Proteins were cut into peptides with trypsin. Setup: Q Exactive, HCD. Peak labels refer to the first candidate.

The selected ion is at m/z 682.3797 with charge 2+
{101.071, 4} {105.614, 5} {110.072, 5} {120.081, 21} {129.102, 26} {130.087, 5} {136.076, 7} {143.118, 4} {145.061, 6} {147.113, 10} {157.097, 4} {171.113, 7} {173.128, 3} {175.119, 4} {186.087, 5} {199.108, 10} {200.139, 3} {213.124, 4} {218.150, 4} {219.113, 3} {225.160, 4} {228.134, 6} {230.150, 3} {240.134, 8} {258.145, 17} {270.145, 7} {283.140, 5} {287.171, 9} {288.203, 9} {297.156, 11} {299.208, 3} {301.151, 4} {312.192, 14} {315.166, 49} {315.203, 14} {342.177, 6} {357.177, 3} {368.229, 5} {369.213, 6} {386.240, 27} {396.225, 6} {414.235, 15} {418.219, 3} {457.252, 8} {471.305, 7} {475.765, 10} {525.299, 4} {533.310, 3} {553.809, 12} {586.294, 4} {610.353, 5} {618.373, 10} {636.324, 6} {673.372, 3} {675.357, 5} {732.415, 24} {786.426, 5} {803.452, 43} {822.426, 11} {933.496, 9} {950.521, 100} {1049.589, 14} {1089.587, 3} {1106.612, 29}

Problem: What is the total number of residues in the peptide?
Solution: The peptide is 13 residues long.

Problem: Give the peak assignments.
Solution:
F immonium	120.081
y1-H2O	129.102
y1-NH3	130.087
int(GL-CO)	143.118
b2	145.061
y1	147.113
int(GV)	157.097
int(GL)	171.113
int(AN)	186.087
y2-H2O	200.139
y2	218.150
int(FA)	219.113
int(GLG)	228.134
a3	230.150
b3-H2O	240.134
b3	258.145
a4	287.171
b4-H2O	297.156
b4	315.166
y3	315.203
a5	386.240
b5-H2O	396.225
b5	414.235
int(NFR)	418.219
y4	471.305
y8++	475.765
y9++	525.299
y10++	553.809
y11++	610.353
y5	618.373
precursor-H2O++	673.372
y6	732.415
y7-NH3	786.426
y7	803.452
y8-NH3	933.496
y8	950.521
y9	1049.589
y10-NH3	1089.587
y10	1106.612

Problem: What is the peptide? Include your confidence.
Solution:
1. SGLGVFANFRPAK: 99%

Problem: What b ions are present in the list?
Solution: b2, b3, b4 and b5.